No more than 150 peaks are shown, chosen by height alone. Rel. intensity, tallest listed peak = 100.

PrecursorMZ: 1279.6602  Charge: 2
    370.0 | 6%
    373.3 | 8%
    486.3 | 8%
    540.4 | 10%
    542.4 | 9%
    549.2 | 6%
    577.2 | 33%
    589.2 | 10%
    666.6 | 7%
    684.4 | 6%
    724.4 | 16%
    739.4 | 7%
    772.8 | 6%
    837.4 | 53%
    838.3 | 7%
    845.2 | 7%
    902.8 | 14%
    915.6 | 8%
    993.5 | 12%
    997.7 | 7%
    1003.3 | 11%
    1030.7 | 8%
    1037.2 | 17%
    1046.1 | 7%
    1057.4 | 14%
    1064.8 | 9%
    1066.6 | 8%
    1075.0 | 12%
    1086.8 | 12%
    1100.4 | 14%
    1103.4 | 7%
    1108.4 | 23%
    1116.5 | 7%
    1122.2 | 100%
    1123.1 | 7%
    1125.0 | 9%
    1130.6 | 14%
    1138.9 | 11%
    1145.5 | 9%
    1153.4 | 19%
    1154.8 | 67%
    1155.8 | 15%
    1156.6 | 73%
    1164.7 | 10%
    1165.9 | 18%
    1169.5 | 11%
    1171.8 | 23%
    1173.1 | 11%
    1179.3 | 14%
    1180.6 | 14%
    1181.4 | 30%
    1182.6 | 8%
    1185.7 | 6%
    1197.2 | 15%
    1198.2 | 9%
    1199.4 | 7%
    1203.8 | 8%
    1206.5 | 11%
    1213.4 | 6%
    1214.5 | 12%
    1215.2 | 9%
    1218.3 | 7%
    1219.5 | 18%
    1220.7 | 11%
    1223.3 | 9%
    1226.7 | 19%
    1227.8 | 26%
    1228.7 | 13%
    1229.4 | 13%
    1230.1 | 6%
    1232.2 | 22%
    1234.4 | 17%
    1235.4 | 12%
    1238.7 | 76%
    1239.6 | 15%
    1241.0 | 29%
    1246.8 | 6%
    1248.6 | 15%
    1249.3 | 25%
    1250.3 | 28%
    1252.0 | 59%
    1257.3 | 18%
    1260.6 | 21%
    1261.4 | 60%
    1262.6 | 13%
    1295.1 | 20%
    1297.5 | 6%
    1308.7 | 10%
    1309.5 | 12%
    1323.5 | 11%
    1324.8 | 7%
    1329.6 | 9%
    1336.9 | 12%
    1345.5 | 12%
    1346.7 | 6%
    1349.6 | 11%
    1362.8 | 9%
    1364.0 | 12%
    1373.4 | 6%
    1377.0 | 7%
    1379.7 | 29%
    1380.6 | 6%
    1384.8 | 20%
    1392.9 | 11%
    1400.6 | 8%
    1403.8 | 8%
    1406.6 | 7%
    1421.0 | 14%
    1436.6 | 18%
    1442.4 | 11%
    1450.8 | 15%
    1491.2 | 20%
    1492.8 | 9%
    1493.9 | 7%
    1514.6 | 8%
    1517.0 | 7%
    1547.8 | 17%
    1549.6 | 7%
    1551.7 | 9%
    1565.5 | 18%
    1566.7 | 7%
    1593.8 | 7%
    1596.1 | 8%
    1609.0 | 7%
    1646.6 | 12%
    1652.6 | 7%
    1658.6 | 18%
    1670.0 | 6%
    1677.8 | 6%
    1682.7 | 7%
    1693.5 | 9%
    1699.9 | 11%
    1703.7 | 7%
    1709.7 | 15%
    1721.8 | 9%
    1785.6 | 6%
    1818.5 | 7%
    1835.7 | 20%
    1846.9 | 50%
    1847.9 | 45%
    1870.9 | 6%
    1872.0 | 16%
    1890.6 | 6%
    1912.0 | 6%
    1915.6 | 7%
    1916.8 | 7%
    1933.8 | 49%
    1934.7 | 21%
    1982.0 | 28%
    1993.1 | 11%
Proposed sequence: TDVPVISPQELAEADGVLFGFPTR
Reliability: firm, 99%
Lower-ranked matches: none close
Modifications: none
Molecular formula: C116H180N28O37
Theoretical neutral mass: 2557.3064 Da
Mass error: -0.2 ppm
Backbone bonds with an ion: 11 of 23
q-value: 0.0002
Matched peaks: 577.2 (y5+); 724.4 (y6+); 837.4 (y7+); 993.5 (y9+); 1108.4 (y10+); 1308.7 (y12+); 1492.8 (y14+); 1846.9 (y17+); 1933.8 (y18+); 1122.2 (y21++); 1171.8 (y22++); 1066.6 (b10+); 1450.8 (b14+); 1721.8 (b17+); 1982.0 (b19+); 1547.8 (b15-H2O+); 1703.7 (b17-H2O+); 684.4 (a7+); 1379.7 (b13+ or y13+); 838.3 (y7+ 13C); 1493.9 (y14+ 13C); 1847.9 (y17+ 13C); 1934.7 (y18+ 13C)

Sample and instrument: Proteolysis: trypsin. The experiment used CID for fragmentation. Fragments were measured at unit resolution, so match them within 0.5 m/z.